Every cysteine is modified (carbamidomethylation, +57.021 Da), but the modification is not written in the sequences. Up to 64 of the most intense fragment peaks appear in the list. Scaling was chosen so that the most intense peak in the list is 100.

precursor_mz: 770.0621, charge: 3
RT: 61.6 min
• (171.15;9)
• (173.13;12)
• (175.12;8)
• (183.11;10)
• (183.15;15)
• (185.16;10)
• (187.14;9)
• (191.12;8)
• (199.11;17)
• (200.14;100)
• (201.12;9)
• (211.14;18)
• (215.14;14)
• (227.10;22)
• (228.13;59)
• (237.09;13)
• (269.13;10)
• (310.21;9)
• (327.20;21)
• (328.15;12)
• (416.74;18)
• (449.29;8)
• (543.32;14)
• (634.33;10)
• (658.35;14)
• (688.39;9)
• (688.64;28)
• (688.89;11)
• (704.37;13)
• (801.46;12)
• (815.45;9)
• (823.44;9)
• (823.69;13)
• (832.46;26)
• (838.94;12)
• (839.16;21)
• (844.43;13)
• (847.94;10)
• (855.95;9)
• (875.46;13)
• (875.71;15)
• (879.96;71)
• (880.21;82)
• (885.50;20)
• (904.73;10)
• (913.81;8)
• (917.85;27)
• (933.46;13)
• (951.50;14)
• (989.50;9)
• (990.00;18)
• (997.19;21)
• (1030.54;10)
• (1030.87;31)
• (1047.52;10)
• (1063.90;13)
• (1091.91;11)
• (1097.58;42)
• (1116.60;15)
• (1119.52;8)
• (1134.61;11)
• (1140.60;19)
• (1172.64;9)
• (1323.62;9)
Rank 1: GASAISVAKSLGFSGMWN(deam)GLTPR (prob. 85%)
Mods: deamidation on N18
Elemental formula: C102H162N28O31S
Monoisotopic mass: 2307.1682 Da
Intensity explained: 7%
Bonds covered: 6 of 22
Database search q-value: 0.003
Protein's organism: Drosophila melanogaster
Order not fixed by the main ion series: G1-L11, G12-F13, S14-M16, G19-P22
Assigned peaks: y6 = 658.35, y5 = 543.32, y7 = 844.43, b4-H2O = 269.13, b13-NH3 = 1172.64, y12 = 1323.62, y10 = 1119.52, y1 = 175.12

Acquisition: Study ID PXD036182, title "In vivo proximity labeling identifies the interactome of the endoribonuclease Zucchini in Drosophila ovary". Taxonomy: Drosophila melanogaster. The sample: material: ovary; genotype: transgenic Zucchini-TurboID; treatment: bait: Zucchini-TurboID; extract: streptavidin-enriched biotinylated peptides. The protein sample was treated with trypsin for digestion. Acquired on Orbitrap Eclipse with HCD.